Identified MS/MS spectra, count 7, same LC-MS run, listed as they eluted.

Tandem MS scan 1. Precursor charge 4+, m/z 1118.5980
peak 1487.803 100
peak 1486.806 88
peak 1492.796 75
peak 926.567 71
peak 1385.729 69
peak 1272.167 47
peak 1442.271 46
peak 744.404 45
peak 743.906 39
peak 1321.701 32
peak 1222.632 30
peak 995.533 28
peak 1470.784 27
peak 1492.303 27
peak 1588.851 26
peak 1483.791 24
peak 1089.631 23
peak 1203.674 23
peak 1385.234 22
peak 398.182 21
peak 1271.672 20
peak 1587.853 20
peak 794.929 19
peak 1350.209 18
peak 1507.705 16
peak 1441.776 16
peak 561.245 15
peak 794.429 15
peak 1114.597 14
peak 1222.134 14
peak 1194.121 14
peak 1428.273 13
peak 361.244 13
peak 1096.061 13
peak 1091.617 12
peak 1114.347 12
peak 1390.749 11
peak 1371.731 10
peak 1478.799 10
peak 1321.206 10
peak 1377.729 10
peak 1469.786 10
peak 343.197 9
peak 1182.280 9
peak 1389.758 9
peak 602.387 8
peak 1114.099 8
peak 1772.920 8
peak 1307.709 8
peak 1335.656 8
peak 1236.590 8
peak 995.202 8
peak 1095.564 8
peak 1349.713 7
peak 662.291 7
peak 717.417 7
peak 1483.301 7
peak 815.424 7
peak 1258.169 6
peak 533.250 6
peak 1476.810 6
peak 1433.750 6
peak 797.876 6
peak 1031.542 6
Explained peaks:
QIT internal: 343.197
y_3: 361.244
PWN internal: 398.182
PWNY internal: 561.245
y_5: 602.387
y_12 2+: 743.906
y_12 2+ 13C: 744.404
y_13 2+: 794.429
y_13 2+ 13C: 794.929
b_14 2+: 797.876
b_22 3+: 815.424
y_8: 926.567
b_28 3+: 995.533
b_18 2+: 1031.542
y_9: 1089.631
b_19 2+: 1096.061
parent-NH3 4+: 1114.099
parent-NH3 4+ 13C: 1114.347
parent-NH3 4+ 13C2: 1114.597
b_32 3+: 1182.280
b_21 2+: 1194.121
y_10: 1203.674
b_22 2+: 1222.632
b_10: 1236.590
b_23 2+: 1272.167
b_24 2+: 1321.701
b_11: 1335.656
b_25 2+: 1350.209
y_11-H2O: 1371.731
b_26 2+: 1385.729
y_11: 1389.758
b_27-NH3 2+: 1433.750
b_27 2+: 1442.271
y_12-NH3: 1469.786
y_12-NH3 13C: 1470.784
b_28-H2O 2+: 1483.791
y_12: 1486.806
y_12 13C: 1487.803
b_28 2+: 1492.796
b_13: 1507.705
y_13: 1587.853
y_13 13C: 1588.851
b_32 2+: 1772.920
Sequence: LLDGFRFEEEVGN(+0.98)SLVVREPVGVVGAITPWNYPLNQITLK via the M+1 peak
Confidence: 90%

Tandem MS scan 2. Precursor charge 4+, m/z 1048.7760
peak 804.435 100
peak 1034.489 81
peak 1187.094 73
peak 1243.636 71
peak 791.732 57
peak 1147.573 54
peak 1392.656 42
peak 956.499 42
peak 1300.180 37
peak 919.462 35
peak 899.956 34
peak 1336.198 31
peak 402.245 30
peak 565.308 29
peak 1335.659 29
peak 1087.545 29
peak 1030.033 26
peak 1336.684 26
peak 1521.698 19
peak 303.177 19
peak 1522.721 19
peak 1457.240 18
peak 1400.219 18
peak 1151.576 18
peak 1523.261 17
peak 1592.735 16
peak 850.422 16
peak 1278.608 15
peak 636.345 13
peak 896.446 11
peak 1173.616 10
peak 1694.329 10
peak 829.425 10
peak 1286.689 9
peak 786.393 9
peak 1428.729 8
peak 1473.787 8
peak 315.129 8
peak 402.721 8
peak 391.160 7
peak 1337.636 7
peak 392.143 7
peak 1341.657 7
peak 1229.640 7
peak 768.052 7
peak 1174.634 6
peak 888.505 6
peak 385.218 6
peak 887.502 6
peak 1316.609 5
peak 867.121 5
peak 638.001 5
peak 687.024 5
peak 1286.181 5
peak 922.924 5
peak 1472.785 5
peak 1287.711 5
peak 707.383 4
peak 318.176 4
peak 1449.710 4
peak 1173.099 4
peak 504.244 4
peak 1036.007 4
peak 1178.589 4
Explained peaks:
y_2: 303.177
DQA internal: 315.129
b_3: 385.218
FDQ internal: 391.160
y_3: 402.245
y_7 2+: 402.721
LFDQ internal: 504.244
y_4: 565.308
y_5: 636.345
b_17 3+: 638.001
b_18 3+: 687.024
y_6: 707.383
b_20 3+: 768.052
b_14 2+: 786.393
b_21 3+: 791.732
y_7: 804.435
b_22 3+: 829.425
b_15 2+: 850.422
b_23 3+: 867.121
b_8: 896.446
b_16 2+: 899.956
y_8: 919.462
b_17 2+: 956.499
b_18 2+: 1030.033
y_9: 1034.489
b_19 2+: 1087.545
y_10: 1147.573
b_20 2+: 1151.576
b_21-NH3 2+: 1178.589
b_21 2+: 1187.094
b_22 2+: 1243.636
y_11: 1278.608
b_23 2+: 1300.180
b_12: 1316.609
y_13: 1392.656
b_25 2+: 1400.219
b_26 2+: 1428.729
b_27 2+: 1457.240
y_14: 1521.698
y_15: 1592.735
b_31 2+: 1694.329
Sequence: LRDLPEGDAFSDRVQVLFDQALLAEGGMLDDPAAYVQR via the M+1 peak
Confidence: 99%

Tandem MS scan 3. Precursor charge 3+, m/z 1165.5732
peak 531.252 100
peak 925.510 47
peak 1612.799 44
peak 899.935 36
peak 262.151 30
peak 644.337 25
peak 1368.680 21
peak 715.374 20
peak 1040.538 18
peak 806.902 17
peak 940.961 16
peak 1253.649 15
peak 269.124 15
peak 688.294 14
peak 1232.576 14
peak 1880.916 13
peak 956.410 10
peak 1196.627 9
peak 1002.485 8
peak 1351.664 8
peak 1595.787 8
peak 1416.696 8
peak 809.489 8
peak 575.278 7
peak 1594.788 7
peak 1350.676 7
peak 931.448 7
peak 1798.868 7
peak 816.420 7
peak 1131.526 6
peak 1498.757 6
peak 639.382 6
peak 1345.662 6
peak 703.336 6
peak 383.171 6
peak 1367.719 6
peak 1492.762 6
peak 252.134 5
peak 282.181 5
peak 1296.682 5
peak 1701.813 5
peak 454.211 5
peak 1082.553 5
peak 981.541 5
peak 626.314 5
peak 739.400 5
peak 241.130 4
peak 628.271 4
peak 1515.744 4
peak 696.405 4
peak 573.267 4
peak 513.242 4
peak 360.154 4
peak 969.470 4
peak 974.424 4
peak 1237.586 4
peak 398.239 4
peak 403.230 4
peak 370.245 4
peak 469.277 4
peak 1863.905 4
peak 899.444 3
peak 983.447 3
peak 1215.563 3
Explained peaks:
y_2: 262.151
NPG internal: 269.124
PIA internal: 282.181
y_3-NH3: 360.154
a_5: 370.245
b_5: 398.239
b_6: 469.277
y_5-H2O: 513.242
y_5: 531.252
PFN(+0.98)GGV internal: 573.267
PGNPFN(+0.98) internal: 628.271
b_8: 639.382
y_6: 644.337
b_9: 696.405
y_7: 715.374
y_16 2+: 806.902
b_10: 809.489
y_9: 925.510
y_19 2+: 940.961
b_12: 981.541
y_10: 1040.538
y_12: 1196.627
y_13: 1253.649
b_15: 1296.682
y_14-H2O: 1350.676
b_16: 1367.719
y_14: 1368.680
b_17: 1498.757
y_15: 1515.744
b_18-H2O: 1594.788
b_18-NH3: 1595.787
b_18: 1612.799
b_21-NH3: 1863.905
b_21: 1880.916
Sequence: LGAGVAGLGIGDLSDAMNPGNPFN(+0.98)GGVDPIALPGDSR via the M+2 peak
Confidence: 90%

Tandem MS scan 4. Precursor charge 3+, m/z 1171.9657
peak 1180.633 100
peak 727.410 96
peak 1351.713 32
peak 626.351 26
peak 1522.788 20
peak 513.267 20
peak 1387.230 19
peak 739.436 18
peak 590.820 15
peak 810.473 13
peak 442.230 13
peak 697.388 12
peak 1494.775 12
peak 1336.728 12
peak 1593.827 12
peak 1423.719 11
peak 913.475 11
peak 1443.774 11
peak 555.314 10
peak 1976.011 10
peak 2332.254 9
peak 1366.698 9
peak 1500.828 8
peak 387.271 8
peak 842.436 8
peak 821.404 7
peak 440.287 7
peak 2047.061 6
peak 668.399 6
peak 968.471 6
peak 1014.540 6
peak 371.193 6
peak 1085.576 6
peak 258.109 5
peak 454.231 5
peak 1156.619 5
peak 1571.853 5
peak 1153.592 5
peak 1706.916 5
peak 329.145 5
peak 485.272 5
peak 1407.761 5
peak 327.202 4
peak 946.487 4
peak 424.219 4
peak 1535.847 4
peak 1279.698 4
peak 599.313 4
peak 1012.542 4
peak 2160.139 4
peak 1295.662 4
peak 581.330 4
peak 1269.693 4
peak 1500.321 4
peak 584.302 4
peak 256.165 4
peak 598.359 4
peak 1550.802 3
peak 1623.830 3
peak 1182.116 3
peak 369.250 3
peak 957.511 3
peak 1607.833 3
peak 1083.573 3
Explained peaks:
ALA internal: 256.165
b_3: 258.109
ALAA internal: 327.202
LAAL internal: 369.250
b_4: 371.193
y_3: 387.271
b_5-H2O: 424.219
b_5: 442.230
PAVAD internal: 454.231
y_4-NH3: 485.272
b_6: 513.267
y_12 2+: 590.820
a_7: 598.359
b_7: 626.351
y_7: 727.410
b_8: 739.436
b_9: 810.473
y_8: 842.436
y_9: 913.475
y_10: 1012.542
y_11: 1083.573
y_12: 1180.633
y_25 2+: 1182.116
y_13: 1279.698
y_14: 1336.728
y_28 2+: 1351.713
y_29 2+: 1387.230
y_15: 1407.761
y_30 2+: 1443.774
y_31 2+: 1500.321
y_31 2+ 13C: 1500.828
y_17: 1623.830
b_25: 2332.254
Sequence: ADALAALLAPLEAGRDGGLLSEAGVPAVADPGADLVR via the M+2 peak
Confidence: 99%

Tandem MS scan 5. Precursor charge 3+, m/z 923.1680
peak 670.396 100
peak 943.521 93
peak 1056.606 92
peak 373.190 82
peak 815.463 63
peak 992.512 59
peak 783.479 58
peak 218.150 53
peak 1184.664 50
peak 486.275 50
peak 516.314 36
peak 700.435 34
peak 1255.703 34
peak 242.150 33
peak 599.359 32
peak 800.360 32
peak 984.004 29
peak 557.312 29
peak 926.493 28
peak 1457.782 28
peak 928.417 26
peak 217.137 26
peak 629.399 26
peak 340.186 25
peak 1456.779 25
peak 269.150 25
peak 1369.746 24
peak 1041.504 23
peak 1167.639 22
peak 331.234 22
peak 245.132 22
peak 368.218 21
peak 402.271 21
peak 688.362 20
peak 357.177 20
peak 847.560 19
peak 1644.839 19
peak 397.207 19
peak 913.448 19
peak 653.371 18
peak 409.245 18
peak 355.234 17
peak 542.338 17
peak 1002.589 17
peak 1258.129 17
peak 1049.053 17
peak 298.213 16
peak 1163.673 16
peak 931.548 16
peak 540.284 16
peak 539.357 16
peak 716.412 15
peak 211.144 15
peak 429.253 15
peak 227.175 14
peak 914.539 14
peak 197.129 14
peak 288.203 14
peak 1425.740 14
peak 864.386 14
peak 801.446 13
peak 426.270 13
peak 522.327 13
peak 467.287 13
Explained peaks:
LP internal: 211.144
a_2: 217.137
y_2: 218.150
LL internal: 227.175
LQ internal: 242.150
b_2: 245.132
LLA internal: 298.213
y_3: 331.234
PLE internal: 340.186
LQL internal: 355.234
LQD internal: 357.177
b_3: 373.190
PLEG internal: 397.207
y_4: 402.271
QLLA internal: 426.270
b_4: 486.275
y_5: 516.314
b_5: 599.359
y_6: 629.399
b_6-NH3: 653.371
b_6: 670.396
y_7: 700.435
b_7: 783.479
y_8: 815.463
y_9-NH3: 926.493
y_9: 943.521
y_19-NH3 2+: 984.004
y_19 2+: 992.512
y_20 2+: 1049.053
y_10: 1056.606
y_11-NH3: 1167.639
y_11: 1184.664
y_12: 1255.703
y_13: 1369.746
y_14: 1456.779
y_14 13C: 1457.782
y_16: 1644.839
Sequence: MLQLLALPLEGMSNAQLQDALNAIAK via the M+1 peak
Confidence: 99%

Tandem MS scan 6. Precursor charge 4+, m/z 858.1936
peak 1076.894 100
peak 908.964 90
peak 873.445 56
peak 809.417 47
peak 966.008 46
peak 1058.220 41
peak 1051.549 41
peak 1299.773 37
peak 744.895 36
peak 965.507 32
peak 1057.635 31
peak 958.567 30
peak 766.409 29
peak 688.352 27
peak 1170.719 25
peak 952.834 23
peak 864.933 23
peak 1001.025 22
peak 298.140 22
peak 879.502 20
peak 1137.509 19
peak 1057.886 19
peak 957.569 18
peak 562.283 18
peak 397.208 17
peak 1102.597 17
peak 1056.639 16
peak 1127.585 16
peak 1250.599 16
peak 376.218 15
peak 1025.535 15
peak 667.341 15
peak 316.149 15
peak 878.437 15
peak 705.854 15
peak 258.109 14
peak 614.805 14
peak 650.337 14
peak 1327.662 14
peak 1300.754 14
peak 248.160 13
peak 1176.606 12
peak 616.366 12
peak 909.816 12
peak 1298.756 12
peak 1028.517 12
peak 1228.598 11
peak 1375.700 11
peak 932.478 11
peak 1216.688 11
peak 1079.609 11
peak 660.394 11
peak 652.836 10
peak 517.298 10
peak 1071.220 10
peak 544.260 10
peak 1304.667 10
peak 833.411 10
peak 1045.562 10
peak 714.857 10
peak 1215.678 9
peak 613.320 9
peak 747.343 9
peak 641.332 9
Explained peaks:
y_2: 248.160
b_3: 258.109
y_4: 376.218
y_6: 562.283
b_12 2+: 614.805
y_12 2+: 652.836
y_13 2+: 688.352
b_14-H2O 2+: 705.854
b_14 2+: 714.857
y_14 2+: 744.895
y_15 2+: 809.417
y_8: 833.411
y_16-NH3 2+: 864.933
y_16 2+: 873.445
y_17 2+: 908.964
y_26 3+: 909.816
y_9: 932.478
y_27 3+: 952.834
y_18 2+: 965.507
y_18 2+ 13C: 966.008
y_19 2+: 1001.025
y_29 3+: 1025.535
y_10: 1045.562
y_20 2+: 1051.549
y_30 3+: 1057.886
y_30 3+ 13C: 1058.220
y_31 3+: 1076.894
y_11: 1176.606
b_12: 1228.598
y_12: 1304.667
b_13: 1327.662
y_13: 1375.700
Sequence: AEGPAFEALRDAVTALAQELAQMIVRDGEGATK via the M+1 peak
Confidence: 99%

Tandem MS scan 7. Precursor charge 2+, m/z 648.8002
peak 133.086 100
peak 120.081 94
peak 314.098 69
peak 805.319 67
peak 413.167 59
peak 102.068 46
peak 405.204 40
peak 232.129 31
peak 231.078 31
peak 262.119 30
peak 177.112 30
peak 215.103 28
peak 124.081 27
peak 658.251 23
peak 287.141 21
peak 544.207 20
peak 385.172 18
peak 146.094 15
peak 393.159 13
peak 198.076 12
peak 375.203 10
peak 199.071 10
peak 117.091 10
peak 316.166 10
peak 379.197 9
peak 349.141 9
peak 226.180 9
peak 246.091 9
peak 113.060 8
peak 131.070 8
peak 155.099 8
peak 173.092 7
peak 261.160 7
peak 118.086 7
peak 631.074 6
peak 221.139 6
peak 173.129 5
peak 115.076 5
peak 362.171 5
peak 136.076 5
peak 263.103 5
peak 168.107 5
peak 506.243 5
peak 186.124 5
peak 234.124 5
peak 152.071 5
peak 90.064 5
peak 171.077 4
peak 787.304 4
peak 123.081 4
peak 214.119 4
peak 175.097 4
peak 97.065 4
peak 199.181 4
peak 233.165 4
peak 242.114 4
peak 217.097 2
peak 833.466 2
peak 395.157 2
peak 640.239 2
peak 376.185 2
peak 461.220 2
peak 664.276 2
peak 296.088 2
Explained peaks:
y_1: 118.086
immonium F: 120.081
a_2: 171.077
b_2: 199.071
y_2-H2O: 214.119
y_2-NH3: 215.103
y_2: 232.129
FL-CO internal: 233.165
NF-CO internal: 234.124
MN internal: 246.091
FL internal: 261.160
NF internal: 262.119
b_3-H2O: 296.088
b_3: 314.098
y_3-NH3: 362.171
NFL internal: 375.203
y_3: 379.197
a_4: 385.172
MNF internal: 393.159
b_4-H2O: 395.157
b_4: 413.167
MNFL internal: 506.243
b_5: 544.207
b_6-H2O: 640.239
b_6: 658.251
b_7-H2O: 787.304
b_7: 805.319
Sequence: (+26.02)-DGDVMNFLFNV
Confidence: 90%

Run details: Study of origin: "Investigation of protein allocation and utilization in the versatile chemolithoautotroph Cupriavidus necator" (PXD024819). The sample was obtained from Cupriavidus necator H16. Sample conditions: strain: H16 (DSM 428); genome: GCA_000009285.2; material: whole cells; setting: chemostat steady state; medium: minimal medium, ammonium limitation (fructose carbon source); dilution rate: 0.20 per hour. Protease used: trypsin. Run on Q Exactive HF, fragmented with HCD.